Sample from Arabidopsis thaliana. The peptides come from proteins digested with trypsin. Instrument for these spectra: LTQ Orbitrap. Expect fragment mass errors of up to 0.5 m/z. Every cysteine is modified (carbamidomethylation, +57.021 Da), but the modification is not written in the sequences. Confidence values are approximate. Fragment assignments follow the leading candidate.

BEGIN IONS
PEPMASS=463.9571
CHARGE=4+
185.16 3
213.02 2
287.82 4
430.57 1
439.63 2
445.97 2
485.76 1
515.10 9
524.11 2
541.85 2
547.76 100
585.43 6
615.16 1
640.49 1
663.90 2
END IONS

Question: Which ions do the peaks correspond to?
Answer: 287.82 y(4)++; 547.76 y(13)+++; 585.43 y(14)+++; 213.02 b(2)+; 515.10 y(13)-H3PO4+++; 185.16 a(2)+

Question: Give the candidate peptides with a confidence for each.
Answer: VIADKPS[Phospho]DEEDDRQR
Reliability: 99%
Lower-ranked matches: none close

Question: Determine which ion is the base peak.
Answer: Assignment for m/z 547.76: y(13)+++, i.e. the last 13 residues (ADKPSDEEDDRQR), charge 3+.